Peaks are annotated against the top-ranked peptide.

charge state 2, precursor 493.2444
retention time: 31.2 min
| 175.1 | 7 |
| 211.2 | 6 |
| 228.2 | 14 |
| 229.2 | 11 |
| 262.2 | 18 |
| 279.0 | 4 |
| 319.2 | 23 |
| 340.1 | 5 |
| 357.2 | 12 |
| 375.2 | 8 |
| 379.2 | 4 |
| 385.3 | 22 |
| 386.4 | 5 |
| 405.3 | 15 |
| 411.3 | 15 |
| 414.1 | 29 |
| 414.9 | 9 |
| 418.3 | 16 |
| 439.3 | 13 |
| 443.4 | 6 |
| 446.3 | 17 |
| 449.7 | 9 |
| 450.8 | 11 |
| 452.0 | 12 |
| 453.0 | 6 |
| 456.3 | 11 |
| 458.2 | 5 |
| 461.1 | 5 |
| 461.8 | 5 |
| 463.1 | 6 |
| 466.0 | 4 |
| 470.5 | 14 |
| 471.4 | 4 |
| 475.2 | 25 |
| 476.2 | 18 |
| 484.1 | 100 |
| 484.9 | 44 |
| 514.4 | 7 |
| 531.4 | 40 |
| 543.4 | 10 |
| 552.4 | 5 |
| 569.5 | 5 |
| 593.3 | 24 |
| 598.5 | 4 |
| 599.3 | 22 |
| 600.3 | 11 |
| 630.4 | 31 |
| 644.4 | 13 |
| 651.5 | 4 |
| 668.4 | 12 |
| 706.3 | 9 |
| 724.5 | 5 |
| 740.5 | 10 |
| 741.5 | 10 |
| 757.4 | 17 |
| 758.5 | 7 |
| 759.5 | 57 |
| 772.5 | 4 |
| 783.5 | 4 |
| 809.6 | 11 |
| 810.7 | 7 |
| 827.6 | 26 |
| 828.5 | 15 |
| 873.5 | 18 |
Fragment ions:
175.1	y1 +R
262.2	y2 +S
446.3	y4 +AL
593.3	y5 +M(+15.99)
740.5	y6 +F
827.6	y7 +S
449.7	y8++ +A
724.5	b7
357.2	y3-H2O
228.2	b3-H2O
706.3	b7-H2O
484.1	p-H2O++
828.5	y7 isotope
Sequences that fit:
  SASFM(+15.99)ALSR, very high, 99%
PTMs: oxidation on M5
Elemental formula: C41H68N12O14S
Mass error: +4.4 ppm
Matched intensity: 29%
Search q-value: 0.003
Measured neutral mass: 984.474 Da

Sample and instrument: Species: Granulicella sp. The peptides result from digestion with trypsin. Fragmentation was carried out by CID, with LTQ Orbitrap Velos as the instrument. Fragment masses are of low resolution, good to about 0.5 m/z.